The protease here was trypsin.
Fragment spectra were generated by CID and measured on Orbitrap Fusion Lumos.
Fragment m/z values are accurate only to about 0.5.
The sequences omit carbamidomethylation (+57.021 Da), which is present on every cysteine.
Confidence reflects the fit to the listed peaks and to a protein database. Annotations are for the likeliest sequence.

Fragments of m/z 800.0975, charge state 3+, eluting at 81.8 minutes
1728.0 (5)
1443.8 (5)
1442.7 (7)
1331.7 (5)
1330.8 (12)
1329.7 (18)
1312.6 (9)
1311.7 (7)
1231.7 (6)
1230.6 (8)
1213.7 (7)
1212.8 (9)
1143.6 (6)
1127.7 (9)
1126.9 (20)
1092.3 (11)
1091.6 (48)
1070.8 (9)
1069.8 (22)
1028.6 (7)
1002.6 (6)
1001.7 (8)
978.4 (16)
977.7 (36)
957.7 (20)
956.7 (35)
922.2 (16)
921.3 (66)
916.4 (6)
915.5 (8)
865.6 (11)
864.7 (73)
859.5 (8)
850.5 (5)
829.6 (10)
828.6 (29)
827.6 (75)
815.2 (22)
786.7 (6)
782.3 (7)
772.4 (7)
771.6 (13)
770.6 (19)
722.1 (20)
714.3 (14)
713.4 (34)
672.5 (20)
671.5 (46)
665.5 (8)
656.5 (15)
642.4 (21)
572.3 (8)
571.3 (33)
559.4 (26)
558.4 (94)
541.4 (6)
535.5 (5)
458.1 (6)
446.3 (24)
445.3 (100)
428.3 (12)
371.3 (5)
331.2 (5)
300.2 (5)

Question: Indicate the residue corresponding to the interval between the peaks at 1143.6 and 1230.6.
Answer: gap=87.0; residue=serine (S); residue mass=87.0

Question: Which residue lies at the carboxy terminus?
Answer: Residue: lysine (K).

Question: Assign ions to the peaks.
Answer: y3 +LAK = 331.2, y4 +N = 445.3, y5 +L = 558.4, y6 +L = 671.5, y7 +V = 770.6, y8 +G = 827.6, y9 +E = 956.7, y10 +L = 1069.8, y10 2+ = 535.5, b6 = 571.3, b7 +A = 642.4, b8 +A = 713.4, b10 +SD = 915.5, b11 +I = 1028.6, b12 +D = 1143.6, b13 +S = 1230.6, b14 +V = 1329.7, b14 2+ = 665.5, b15 +L = 1442.7, b15 2+ = 722.1, b16 2+ +E = 786.7, b17 2+ +G = 815.2, b18 +V = 1728.0, b18 2+ = 864.7, b19 2+ +L = 921.3, b20 2+ +L = 977.7, b23 2+ +NLA = 1126.9, y4-NH3 = 428.3, y5-NH3 = 541.4, b9-H2O = 782.3, b14-H2O = 1311.7, b14-H2O 2+ = 656.5, y4 13C = 446.3, y5 13C = 559.4, y6 13C = 672.5, b8 13C = 714.3, y8 13C = 828.6, b10 13C = 916.4, y9 13C = 957.7, y10 13C = 1070.8, b13 13C = 1231.7, b14 13C = 1330.8, b15 13C = 1443.8

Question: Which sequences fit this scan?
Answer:
- VGDDAIAASDIDSVLEGVLLNLAK (prob. 99%)

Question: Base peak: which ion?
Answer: Ion y4 is the peak at m/z 445.3: the last 4 residues (NLAK), charge 1+.

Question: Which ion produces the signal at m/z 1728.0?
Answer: At m/z 1728.0: b18, corresponding to the first 18 residues (VGDDAIAASDIDSVLEGV), charge 1+.